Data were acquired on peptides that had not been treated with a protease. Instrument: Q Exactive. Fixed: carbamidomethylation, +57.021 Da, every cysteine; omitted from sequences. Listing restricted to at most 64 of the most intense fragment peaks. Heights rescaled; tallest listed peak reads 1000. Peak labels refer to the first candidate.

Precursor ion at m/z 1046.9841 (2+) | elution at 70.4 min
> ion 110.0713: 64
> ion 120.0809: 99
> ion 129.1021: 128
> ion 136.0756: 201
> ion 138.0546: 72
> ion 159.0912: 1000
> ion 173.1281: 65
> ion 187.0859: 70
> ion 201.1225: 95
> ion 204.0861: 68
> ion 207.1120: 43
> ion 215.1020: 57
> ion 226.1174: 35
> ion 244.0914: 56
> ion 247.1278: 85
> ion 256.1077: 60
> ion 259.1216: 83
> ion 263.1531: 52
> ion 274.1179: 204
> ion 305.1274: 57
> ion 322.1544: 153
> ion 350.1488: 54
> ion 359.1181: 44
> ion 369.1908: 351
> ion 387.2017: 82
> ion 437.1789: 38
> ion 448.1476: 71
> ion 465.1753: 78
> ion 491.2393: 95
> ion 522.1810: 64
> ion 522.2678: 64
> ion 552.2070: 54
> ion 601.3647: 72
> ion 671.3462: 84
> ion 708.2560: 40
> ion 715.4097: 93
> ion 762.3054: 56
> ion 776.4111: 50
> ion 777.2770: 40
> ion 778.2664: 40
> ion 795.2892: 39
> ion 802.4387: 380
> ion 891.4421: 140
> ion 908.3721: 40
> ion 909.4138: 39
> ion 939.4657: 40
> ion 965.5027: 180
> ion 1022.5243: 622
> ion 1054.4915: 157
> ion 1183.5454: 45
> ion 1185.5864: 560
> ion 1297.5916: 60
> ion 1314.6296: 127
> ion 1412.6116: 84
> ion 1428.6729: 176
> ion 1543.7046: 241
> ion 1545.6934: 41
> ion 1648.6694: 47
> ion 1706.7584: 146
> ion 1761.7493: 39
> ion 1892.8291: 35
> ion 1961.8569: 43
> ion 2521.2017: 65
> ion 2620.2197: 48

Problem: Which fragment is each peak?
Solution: y2 +DL (247.1278), y5 +RVV (601.3647), y6 +N (715.4097), y7 +S (802.4387), y8 +Y (965.5027), y9 +G (1022.5243), y10 +Y (1185.5864), y11 +E (1314.6296), y12 +N (1428.6729), y13 +D (1543.7046), y14 +Y (1706.7584), y15 +W (1892.8291), b2 +IS (201.1225), b3 +W (387.2017), b7 (908.3721), b16 (1961.8569), y11-NH3 (1297.5916), b3-H2O (369.1908), b6-NH3 (762.3054), a2 (173.1281), int(VD) (215.1020), int(NE) (244.0914), int(SW-H2O) (256.1077), int(SW) (274.1179), int(WY-CO) (322.1544), int(WY) (350.1488), int(DNE) (359.1181), int(SWY) (437.1789), int(WYD) (465.1753), int(YDNE) (522.1810), int(SWYD) (552.2070), imm Y (136.0756), imm W (159.0912)

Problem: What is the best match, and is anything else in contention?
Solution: ISWYDNEYGYSNRVVDL
Match confidence: secure, 99%
Other candidates: n/a

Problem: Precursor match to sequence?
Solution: Theoretical m/z = 1046.9842, thus error = -0.1 ppm.

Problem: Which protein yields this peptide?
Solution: Glyceraldehyde-3-phosphate dehydrogenase (Gapdh, P16858), residues 309 to 325 (other genes whose proteins hold it: 3).